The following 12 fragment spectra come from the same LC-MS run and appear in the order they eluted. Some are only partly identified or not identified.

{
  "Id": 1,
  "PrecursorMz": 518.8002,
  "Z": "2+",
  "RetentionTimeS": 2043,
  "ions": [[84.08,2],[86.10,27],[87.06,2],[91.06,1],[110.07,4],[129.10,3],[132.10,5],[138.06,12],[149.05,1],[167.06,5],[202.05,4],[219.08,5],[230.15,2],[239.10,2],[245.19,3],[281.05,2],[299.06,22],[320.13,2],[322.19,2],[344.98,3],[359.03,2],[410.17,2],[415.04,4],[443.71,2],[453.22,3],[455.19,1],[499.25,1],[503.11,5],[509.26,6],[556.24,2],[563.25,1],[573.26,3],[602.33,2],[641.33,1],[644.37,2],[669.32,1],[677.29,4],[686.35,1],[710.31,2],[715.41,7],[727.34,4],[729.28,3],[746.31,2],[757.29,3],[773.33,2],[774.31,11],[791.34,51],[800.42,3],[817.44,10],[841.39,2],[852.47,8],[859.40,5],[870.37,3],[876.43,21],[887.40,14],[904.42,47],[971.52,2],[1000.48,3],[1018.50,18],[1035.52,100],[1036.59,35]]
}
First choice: ALHAQVERL
Reliability: 70%
Other contenders: ALHERANLL - 20%
More than one peptide fits the precursor and some of the fragments.
Fragment ions for the first candidate:
ion	m/z
prec	1036.59
imm(L/I)	86.10
y7	852.47
y6	715.41
y1	132.10
imm(H)	110.07
y5	644.37
b3	322.19
Another precursor seems to contribute: AM(ox)TKDNNLL (2+, m/z 518.26): b2 219.08, y2 245.19, b3 320.13, b5 563.25, b6 677.29, b7 791.34, y7 817.44, b8 904.42

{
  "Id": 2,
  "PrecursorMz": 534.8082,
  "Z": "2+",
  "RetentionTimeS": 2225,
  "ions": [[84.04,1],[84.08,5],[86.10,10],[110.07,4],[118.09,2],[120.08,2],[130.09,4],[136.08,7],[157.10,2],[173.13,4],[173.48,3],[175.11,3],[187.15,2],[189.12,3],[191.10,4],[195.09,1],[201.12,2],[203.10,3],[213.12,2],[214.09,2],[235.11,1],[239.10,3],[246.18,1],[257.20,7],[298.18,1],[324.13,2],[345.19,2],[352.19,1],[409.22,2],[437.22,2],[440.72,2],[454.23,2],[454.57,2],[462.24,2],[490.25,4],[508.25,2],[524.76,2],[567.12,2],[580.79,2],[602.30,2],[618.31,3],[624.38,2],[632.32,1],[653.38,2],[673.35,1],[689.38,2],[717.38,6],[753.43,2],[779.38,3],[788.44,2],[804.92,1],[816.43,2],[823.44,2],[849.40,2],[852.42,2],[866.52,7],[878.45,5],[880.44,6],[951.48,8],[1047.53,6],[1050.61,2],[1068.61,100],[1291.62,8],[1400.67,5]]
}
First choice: TTLEGHLAKV
Reliability: 90%
Chemical formula: C47H81N13O15 | Calculated monoisotopic mass: 1067.5975 Da | Mass error: +4.1 ppm | Matched intensity: 48%
Fragment ions:
ion	m/z
prec	1068.61
imm(L/I)	86.10
y8	866.52
imm(K-17)	84.08
imm(H)	110.07
a2	175.11
b2	203.10
y1	118.09
y7	753.43
b8	823.44
b3-18	298.18
imm(E-18)	84.04
y2	246.18

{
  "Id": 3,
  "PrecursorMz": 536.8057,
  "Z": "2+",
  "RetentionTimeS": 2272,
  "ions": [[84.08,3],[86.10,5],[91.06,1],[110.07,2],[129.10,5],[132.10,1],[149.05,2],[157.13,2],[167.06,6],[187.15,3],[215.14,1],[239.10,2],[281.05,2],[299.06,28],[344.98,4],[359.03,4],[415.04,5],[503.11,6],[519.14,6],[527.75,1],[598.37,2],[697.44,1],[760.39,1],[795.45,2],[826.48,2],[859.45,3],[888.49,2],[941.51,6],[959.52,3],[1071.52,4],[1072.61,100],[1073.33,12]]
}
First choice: ALRKEVEDL
Reliability: 80%
Other contenders: ALKERVDEL - 10%
More than one peptide fits the precursor and some of the fragments.
Fragment ions for the first candidate:
ion	m/z
prec	1072.61
b8	941.51
imm(L/I)	86.10
imm(K-17)	84.08
y7	888.49
b5	598.37
a2	157.13
b7	826.48
y1	132.10
b6	697.44

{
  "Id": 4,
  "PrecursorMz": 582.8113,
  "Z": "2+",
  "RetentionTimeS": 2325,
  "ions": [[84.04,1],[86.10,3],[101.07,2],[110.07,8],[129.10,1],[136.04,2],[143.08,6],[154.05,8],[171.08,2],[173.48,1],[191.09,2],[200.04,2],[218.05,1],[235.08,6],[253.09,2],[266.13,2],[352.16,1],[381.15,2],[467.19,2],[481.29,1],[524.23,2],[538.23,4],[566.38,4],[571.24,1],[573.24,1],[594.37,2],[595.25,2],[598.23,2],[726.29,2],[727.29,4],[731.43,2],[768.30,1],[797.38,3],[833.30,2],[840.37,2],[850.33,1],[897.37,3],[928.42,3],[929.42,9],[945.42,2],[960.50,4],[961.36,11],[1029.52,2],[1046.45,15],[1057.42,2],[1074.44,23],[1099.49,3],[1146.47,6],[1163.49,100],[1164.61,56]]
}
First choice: RLPNLHNDSV
Reliability: 90%
Chemical formula: C49H81N17O16 | Calculated monoisotopic mass: 1163.6047 Da | Mass error: +2.9 ppm | Matched intensity: 25%
Fragment ions:
ion	m/z
prec	1164.61
imm(H)	110.07
a5	566.38
b8	960.50
imm(L/I)	86.10
b5	594.37
b6	731.43
b9-18	1029.52
b4	481.29

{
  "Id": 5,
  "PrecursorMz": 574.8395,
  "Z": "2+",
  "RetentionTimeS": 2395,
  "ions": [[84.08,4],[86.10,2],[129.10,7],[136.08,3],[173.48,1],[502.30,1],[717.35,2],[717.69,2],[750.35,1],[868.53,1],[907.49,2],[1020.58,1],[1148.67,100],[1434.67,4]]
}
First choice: KLIQEGKAYV
Reliability: 90%
Chemical formula: C53H89N13O15 | Calculated monoisotopic mass: 1147.6601 Da | Mass error: +3.8 ppm | Matched intensity: 86%
Fragment ions:
ion	m/z
prec	1148.67
imm(K-17)	84.08
imm(Y)	136.08
y8	907.49
imm(L/I)	86.10
b8	868.53
y9	1020.58

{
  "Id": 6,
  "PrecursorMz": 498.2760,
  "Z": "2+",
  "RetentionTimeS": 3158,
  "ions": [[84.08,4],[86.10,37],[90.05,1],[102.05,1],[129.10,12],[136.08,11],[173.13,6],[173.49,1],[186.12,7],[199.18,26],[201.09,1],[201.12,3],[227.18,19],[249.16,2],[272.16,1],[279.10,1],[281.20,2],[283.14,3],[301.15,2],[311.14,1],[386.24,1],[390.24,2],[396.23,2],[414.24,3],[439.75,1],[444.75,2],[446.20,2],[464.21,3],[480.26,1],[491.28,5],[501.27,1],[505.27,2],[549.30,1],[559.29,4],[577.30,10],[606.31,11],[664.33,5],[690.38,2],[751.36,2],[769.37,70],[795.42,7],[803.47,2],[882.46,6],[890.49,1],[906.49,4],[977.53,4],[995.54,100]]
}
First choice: LLYDGKLSS
Reliability: 99%
Chemical formula: C45H74N10O15 | Calculated monoisotopic mass: 994.5335 Da | Mass error: +3.9 ppm | Matched intensity: 82%
Fragment ions:
ion	m/z
prec	995.54
y7	769.37
imm(L/I)	86.10
a2	199.18
b2	227.18
y6	606.31
imm(Y)	136.08
int(GK)	186.12
int(LS-28)	173.13
y8	882.46
y5	491.28
imm(K-17)	84.08
int(YDGK)	464.21
int(LS)	201.12
int(DGKL)	414.24
y7-18	751.36
int(DGK)	301.15
b6	690.38
b7	803.47
b3	390.24
b4	505.27
int(YD)	279.10
b8	890.49
int(GKLS)	386.24

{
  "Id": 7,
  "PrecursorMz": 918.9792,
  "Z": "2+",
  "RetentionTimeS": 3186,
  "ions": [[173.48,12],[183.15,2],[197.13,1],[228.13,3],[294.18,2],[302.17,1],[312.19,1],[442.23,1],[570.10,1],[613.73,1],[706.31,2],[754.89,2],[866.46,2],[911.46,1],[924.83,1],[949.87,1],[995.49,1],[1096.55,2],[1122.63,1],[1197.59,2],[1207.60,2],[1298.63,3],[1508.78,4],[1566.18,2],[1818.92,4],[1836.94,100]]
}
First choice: INTPLTTTSGNLHGQPVS
Reliability: 90%
Chemical formula: C78H129N23O28 | Calculated monoisotopic mass: 1835.9377 Da | Mass error: +3.3 ppm | Matched intensity: 77%
Fragment ions:
ion	m/z
prec	1836.94
y15	1508.78
b2	228.13
y13	1298.63
y11	1096.55
y12	1197.59
b17(2+)	866.46
y15(2+)	754.89
y3	302.17
y10	995.49

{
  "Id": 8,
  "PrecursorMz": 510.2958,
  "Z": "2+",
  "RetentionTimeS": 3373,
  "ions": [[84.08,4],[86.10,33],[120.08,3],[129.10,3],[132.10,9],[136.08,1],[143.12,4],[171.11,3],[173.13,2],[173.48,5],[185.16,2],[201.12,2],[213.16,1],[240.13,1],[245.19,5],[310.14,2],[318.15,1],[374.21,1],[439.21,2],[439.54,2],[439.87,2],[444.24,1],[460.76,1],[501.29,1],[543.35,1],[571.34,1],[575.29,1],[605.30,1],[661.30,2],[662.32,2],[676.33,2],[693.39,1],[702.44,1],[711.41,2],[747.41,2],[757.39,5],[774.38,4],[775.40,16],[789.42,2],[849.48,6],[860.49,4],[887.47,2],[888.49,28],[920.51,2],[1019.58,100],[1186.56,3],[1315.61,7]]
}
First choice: VAM(ox)KESLLL
Reliability: 99%
Chemical formula: C45H82N10O14S | Calculated monoisotopic mass: 1018.5733 Da | Mass error: +3.7 ppm | Matched intensity: 82%
Fragment ions:
ion	m/z
prec	1019.58
imm(L/I)	86.10
b8	888.49
b7	775.40
y1	132.10
y7	849.48
y2	245.19
b7-18	757.39
a8	860.49
imm(K-17)	84.08
a2	143.12
b2	171.11
b6	662.32
b7-64	711.41
int(SL-28)	173.13
int(SL)	201.12
y8	920.51
a7	747.41
y6	702.44
b3	318.15
y8(2+)	460.76
prec-18(2+)	501.29
b5	575.29

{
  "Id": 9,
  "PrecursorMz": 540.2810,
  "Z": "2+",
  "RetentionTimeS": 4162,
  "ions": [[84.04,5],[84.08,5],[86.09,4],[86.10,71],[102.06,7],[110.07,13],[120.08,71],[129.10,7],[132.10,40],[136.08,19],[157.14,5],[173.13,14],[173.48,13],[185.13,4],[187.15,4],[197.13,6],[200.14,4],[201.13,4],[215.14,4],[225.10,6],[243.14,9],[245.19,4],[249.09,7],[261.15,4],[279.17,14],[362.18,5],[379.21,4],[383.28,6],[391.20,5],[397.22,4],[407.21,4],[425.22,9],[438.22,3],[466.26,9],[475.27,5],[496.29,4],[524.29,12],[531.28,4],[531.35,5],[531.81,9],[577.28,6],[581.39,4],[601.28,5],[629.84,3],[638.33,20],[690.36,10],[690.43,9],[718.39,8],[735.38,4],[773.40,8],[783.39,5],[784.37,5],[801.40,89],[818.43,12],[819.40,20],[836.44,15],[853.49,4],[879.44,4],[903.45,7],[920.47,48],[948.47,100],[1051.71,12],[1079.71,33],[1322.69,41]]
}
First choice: SISHVNYFL
Reliability: 99%
Chemical formula: C51H74N12O14 | Calculated monoisotopic mass: 1078.5447 Da | Mass error: +2.5 ppm | Matched intensity: 63%
Fragment ions:
ion	m/z
b8	948.47
b7	801.40
imm(L/I)	86.10
imm(F)	120.08
a8	920.47
y1	132.10
b6	638.33
imm(Y)	136.08
a2	173.13
y2	279.17
imm(H)	110.07
b5	524.29
b4	425.22
a7	773.40
int(SH)	225.10
b7-17	784.37
b7-18	783.39
y7	879.44
a4	397.22
prec-18(2+)	531.28
b4-18	407.21
a5	496.29
b2	201.13
int(SHVN)	438.22

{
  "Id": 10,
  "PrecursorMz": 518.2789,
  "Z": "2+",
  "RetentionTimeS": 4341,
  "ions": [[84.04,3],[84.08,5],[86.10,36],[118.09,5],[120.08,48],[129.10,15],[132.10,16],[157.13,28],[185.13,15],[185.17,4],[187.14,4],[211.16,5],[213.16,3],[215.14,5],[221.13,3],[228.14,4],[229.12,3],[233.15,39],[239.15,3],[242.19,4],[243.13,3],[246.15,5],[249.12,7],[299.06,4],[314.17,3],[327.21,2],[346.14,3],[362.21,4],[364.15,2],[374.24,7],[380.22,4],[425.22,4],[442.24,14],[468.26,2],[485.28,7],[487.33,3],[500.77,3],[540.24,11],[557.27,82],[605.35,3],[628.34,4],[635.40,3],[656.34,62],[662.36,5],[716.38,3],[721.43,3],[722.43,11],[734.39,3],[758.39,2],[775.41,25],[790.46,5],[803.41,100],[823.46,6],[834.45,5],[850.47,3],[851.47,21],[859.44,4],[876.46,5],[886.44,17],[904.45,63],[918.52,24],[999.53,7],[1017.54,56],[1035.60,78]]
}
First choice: RVADDVFTL
Reliability: 99%
Chemical formula: C46H74N12O15 | Calculated monoisotopic mass: 1034.5397 Da | Mass error: +3.5 ppm | Matched intensity: 59%
Fragment ions:
ion	m/z
b7	803.41
b5	557.27
b8	904.45
b6	656.34
imm(F)	120.08
y2	233.15
imm(L/I)	86.10
a7	775.41
b8-18	886.44
y1	132.10
b4	442.24
b5-17	540.24
int(FT)	249.12
y2-18	215.14
a8	876.46
y3-18	362.21
b4-17	425.22
y3	380.22
a6	628.34
int(FT-28)	221.13
b2-17	239.15
b3	327.21
Another precursor seems to contribute: ALESFLKQV (2+, m/z 517.80): y1 118.09, b2 185.13, y2 246.15, b3 314.17, y3 374.24, y4 487.33, y6 721.43, y7 850.47

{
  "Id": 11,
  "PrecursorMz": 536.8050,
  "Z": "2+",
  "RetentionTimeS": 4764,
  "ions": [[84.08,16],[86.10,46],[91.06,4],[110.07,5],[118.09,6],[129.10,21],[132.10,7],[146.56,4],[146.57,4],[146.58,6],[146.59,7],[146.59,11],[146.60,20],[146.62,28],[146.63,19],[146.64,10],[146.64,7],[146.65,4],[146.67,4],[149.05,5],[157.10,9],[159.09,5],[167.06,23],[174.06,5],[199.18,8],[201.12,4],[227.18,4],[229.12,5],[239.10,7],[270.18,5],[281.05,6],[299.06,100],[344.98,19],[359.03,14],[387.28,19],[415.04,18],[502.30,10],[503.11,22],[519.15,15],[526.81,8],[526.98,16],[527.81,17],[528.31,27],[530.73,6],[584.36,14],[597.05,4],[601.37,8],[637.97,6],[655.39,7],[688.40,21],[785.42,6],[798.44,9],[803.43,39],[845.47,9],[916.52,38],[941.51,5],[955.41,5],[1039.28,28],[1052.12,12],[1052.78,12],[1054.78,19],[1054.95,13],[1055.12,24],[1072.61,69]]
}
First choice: GVLDSVDVRL
Reliability: 99%
Chemical formula: C46H81N13O16 | Calculated monoisotopic mass: 1071.5924 Da | Mass error: +2.8 ppm | Matched intensity: 32%
Fragment ions:
ion	m/z
prec	1072.61
imm(L/I)	86.10
y7	803.43
y8	916.52
a2	129.10
y6	688.40
y3	387.28
y4	502.30
b2	157.10
y5	601.37
y1	132.10
b8	785.42
b9	941.51
b3	270.18

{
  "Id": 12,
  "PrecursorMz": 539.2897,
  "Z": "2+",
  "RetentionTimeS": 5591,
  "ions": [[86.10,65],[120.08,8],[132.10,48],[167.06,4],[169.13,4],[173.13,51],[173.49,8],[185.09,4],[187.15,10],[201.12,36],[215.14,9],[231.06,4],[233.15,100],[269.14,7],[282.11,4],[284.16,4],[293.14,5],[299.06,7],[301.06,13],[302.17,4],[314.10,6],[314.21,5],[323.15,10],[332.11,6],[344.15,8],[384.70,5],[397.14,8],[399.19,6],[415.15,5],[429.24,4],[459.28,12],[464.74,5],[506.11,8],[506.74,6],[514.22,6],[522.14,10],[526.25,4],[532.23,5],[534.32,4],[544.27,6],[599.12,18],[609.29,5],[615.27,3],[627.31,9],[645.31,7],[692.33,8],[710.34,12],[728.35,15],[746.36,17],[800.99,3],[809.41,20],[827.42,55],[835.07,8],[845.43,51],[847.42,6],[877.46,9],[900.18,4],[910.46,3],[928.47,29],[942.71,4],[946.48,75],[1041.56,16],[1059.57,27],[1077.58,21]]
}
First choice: SLLDDTTVTL
Reliability: 99%
Chemical formula: C46H80N10O19 | Calculated monoisotopic mass: 1076.5601 Da | Mass error: +4.4 ppm | Matched intensity: 69%
Fragment ions:
ion	m/z
y2	233.15
b9	946.48
imm(L/I)	86.10
b8-18	827.42
a2	173.13
b8	845.43
y1	132.10
b2	201.12
b9-18	928.47
prec	1077.58
b7	746.36
b7-18	728.35
y2-18	215.14
y8	877.46
b6-18	627.31
int(LDD)	344.15
b6	645.31
b5	544.27
int(DDT)	332.11
int(DDT-18)	314.10
b3	314.21
y5	534.32
b4	429.24
int(DD)	231.06
int(TTV)	302.17
int(TTV-18)	284.16
b5-18	526.25

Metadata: The sample under study is from Homo sapiens. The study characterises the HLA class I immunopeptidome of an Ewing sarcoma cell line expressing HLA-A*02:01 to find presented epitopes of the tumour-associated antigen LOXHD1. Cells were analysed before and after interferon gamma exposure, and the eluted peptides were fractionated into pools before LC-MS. Prep note: protease digestion skipped. Instrument used: Orbitrap Fusion.